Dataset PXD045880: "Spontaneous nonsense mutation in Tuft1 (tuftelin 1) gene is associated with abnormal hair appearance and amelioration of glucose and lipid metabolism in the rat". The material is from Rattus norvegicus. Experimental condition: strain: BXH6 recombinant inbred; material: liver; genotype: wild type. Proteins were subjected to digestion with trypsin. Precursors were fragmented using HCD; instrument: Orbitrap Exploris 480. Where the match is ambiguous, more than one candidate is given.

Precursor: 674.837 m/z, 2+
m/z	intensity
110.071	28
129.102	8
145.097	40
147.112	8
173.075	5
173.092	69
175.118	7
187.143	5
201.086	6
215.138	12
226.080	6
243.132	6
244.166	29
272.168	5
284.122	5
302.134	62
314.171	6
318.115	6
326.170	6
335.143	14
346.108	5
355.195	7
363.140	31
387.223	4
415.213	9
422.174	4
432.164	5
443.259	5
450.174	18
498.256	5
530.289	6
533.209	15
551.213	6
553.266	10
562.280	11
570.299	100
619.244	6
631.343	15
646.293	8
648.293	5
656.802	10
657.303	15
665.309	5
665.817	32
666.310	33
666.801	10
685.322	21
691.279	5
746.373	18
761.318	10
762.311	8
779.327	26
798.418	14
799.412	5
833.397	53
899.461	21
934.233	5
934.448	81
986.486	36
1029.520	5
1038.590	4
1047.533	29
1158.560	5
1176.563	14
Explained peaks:
147.11 → y1 +K
244.17 → y2 +P
443.26 → y4 +AQ
530.29 → y5 +S
631.34 → y6 +T
746.37 → y7 +D
833.40 → y8 +S
934.45 → y9 +T
1047.53 → y10 +L
1176.56 → y11 +E
173.09 → b2 +TA
302.13 → b3 +E
415.21 → b4 +L
129.10 → y1-H2O
355.20 → y3-NH3
1029.52 → y10-H2O
1158.56 → y11-H2O
284.12 → b3-H2O
498.26 → b5-H2O
145.10 → a2
387.22 → a4
665.82 → prec-H2O^2
666.31 → prec-NH3^2
187.14 → int LT-CO
201.09 → int AE
215.14 → int LT
243.13 → int EL
314.17 → int AEL
Leading candidate: TAELTSDTSAQPK (99%)
Mods: none
Chemical formula: C55H93N15O24
Bonds covered: 10 of 12
Residues whose order the peaks leave open: T1-A2, A10-Q11